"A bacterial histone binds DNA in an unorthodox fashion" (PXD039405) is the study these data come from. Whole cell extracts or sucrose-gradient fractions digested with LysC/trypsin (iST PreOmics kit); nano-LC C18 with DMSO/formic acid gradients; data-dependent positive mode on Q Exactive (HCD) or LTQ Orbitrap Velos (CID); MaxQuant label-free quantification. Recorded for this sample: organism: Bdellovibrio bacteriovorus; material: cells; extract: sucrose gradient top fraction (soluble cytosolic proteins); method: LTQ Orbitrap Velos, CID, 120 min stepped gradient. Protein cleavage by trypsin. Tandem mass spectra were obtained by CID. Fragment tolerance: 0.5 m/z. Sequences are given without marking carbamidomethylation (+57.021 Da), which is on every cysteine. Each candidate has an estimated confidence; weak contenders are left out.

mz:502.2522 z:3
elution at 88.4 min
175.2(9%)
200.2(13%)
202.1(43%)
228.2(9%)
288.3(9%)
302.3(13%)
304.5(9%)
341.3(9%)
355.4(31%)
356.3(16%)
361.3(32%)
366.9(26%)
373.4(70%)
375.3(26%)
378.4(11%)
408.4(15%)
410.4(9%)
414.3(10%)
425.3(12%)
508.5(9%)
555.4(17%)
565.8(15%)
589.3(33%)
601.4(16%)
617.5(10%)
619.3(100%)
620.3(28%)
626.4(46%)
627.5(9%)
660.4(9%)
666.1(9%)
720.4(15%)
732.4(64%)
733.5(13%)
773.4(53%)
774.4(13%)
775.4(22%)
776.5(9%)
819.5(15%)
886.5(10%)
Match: DRIGLAM[+15.9949]IEDAER
Probability: 0.99
Modified residues: oxidation on M7
Formula: C61H105N19O23S
Monoisotopic mass: 1503.7351 Da
Mass error: -0.2 ppm
Bond coverage: 9 of 12
Order taken from the database: D1-R2, I3-L5
Marked peaks: 175.2 -> y1 | 375.3 -> y3 | 619.3 -> y5 | 732.4 -> y6 | 366.9 -> y6++ | 617.5 -> y11++ | 555.4 -> b5 | 626.4 -> b6 | 773.4 -> b7 | 886.5 -> b8 | 508.5 -> b9++ | 565.8 -> b10++ | 601.4 -> b11++ | 666.1 -> b12++ | 378.4 -> b7-H2O++ | 414.3 -> a4 | 620.3 -> y5 isotope | 627.5 -> b6 isotope | 733.5 -> y6 isotope | 774.4 -> b7 isotope